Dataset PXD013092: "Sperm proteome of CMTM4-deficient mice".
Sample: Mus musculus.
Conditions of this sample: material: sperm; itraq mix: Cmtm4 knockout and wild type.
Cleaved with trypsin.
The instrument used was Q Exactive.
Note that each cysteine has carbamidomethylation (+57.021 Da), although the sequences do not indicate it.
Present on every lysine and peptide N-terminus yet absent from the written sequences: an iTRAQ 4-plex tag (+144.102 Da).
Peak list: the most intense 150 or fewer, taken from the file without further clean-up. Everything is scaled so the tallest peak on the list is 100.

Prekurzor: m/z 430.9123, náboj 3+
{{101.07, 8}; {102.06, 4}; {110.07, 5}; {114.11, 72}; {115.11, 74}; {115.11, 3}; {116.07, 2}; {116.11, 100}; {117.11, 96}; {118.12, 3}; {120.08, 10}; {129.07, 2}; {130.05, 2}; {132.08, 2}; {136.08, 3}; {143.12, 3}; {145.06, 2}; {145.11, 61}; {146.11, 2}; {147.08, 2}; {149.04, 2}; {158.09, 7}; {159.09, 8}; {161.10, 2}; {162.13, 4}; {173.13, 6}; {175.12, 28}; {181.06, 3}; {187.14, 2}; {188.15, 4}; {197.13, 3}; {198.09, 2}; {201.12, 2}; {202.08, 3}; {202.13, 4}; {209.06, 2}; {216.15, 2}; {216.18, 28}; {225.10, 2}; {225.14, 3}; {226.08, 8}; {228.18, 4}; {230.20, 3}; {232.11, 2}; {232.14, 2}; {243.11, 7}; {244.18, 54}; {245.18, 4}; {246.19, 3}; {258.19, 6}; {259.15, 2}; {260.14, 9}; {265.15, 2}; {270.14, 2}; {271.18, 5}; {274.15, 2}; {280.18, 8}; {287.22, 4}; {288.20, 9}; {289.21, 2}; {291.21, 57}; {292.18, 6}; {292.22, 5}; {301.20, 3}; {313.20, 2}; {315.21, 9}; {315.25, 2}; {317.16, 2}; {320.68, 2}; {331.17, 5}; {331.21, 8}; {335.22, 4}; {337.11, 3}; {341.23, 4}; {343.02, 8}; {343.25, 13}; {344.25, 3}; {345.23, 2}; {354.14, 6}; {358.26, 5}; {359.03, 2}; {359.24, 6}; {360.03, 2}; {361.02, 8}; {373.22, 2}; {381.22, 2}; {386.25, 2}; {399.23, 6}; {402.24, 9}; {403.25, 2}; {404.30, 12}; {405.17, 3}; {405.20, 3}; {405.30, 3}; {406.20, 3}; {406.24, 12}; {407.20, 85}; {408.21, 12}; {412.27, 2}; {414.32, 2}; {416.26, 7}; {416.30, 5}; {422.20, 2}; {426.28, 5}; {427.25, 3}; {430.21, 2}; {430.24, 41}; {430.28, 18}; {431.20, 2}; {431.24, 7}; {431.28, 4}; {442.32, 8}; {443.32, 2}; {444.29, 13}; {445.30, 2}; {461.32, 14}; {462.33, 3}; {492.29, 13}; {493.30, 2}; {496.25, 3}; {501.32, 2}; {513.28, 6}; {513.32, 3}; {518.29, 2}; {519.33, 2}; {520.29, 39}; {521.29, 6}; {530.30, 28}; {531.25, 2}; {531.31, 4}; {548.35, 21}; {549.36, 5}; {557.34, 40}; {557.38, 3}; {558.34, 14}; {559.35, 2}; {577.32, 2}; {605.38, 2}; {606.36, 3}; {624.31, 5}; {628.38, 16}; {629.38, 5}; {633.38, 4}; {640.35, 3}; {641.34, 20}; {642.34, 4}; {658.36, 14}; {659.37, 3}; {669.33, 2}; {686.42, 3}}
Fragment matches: y(1) +R 175.12; y(2) +L 288.20; y(3) +Q 416.26; y(4) +N 530.30; y(5) +Q 658.36; b(1) +F 292.18; b(2) +D 407.20; b(3) +L 520.29; b(4) +L 633.38; y(1)-NH3 158.09; y(2)-NH3 271.18; y(3)-NH3 399.23; y(4)-NH3 513.28; y(5)-NH3 641.34; a(3) 492.29; a(4) 605.38; imm. Q 101.07; imm. F 120.08; whole tag 145.11; reporter ion 114.11; reporter ion 115.11; reporter ion 115.11; reporter ion 116.11; reporter ion 117.11; reporter ion isotope 118.12; whole tag isotope 146.11; y(2) isotope 289.21; b(2) isotope 408.21; a(3) isotope 493.30; b(3) isotope 521.29; y(4) isotope 531.31; y(5)-NH3 isotope 642.34; y(5) isotope 659.37
ID: FDLLQNQLR
Estimated probability: 99%
Next best: -
Monoisotopic mass: 1289.7214 Da; Mass error: -4.9 ppm; Matched intensity: 51%; Cleavages seen: 8 of 8; From protein: F-actin-capping protein subunit alpha-3 (Capza3, P70190); Species: Mus musculus; Measured neutral mass: 1289.715 Da; Order taken from the database: none